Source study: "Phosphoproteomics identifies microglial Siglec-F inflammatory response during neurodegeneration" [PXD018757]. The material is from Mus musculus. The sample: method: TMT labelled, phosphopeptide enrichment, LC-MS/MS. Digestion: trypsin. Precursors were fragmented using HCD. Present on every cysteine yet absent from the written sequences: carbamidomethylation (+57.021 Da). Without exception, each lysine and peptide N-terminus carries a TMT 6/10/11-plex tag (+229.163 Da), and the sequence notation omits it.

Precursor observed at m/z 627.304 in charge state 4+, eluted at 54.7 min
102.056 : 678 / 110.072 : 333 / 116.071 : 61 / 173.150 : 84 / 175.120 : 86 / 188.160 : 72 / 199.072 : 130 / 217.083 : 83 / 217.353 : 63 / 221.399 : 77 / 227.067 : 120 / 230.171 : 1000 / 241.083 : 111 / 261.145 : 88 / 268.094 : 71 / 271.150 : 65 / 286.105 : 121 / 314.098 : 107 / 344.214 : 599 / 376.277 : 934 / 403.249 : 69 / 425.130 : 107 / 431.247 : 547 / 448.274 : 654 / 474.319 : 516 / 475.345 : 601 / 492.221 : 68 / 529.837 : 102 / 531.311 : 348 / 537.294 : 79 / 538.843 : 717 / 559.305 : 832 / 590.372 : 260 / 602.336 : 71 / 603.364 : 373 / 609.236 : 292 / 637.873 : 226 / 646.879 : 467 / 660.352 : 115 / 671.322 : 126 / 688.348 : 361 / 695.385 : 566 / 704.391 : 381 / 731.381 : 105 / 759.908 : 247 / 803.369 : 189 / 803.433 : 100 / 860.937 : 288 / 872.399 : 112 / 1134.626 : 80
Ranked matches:
1. NSQEDSEDS[+79.9663]EEKDVK [55%]
2. NSQEDS[+79.9663]EDSEEKDVK [40%]
Peak annotations under the best match: 102.06 = imm E, 199.07 = SE-H2O internal, 217.08 = SE internal, 230.17 = whole tag, 344.21 = b1, 376.28 = y1, 403.25 = a2, 431.25 = b2, 474.32 = y4++, 475.35 = y2, 529.84 = y5-H2O++, 531.31 = a3, 538.84 = y5++, 559.31 = b3, 590.37 = y3, 602.34 = EKD internal, 603.36 = y6++, 637.87 = y7-H3PO4++, 660.35 = a4, 671.32 = b4-NH3, 688.35 = b4, 695.39 = y8-H3PO4++, 731.38 = EEKD internal, 759.91 = y9-H3PO4++, 803.37 = b5, 860.94 = y11-H3PO4++, 872.40 = b6-H2O